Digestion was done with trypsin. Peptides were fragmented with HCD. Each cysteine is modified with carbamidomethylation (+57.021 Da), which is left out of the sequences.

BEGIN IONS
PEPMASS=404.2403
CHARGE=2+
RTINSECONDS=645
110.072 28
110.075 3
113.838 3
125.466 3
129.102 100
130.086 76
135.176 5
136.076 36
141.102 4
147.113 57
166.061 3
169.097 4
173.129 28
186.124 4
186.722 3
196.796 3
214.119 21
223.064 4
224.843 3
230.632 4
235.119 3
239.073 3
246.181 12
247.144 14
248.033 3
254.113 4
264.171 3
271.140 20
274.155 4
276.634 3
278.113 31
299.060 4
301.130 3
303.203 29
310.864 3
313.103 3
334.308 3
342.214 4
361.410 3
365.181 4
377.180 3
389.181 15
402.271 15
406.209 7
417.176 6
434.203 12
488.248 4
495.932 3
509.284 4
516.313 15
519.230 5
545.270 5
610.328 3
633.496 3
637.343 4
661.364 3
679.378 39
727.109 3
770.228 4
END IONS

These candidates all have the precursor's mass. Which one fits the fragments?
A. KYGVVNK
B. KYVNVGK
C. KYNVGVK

C; KYNVGVK. Matched b and y ions by option: 4 for A, 5 for B and 8 for C.

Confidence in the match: near certain, 99%
Labelled peaks:
- 129.102: y1-H2O
- 130.086: y1-NH3
- 147.113: y1
- 679.378: y6
- 136.076: Imm-Y
- 278.113: internal YN
- 303.203: y3
- 214.119: internal NV
- 271.140: internal NVG
- 389.181: b3-NH3
- 516.313: y5
- 402.271: y4
- 434.203: internal YNVG
- 246.181: y2
- 406.209: b3
- 545.270: b5-NH3
- 274.155: b2-H2O
- 488.248: b4-NH3
- 186.124: internal NV-CO
- 264.171: a2
- 661.364: b6
- 377.180: internal YNV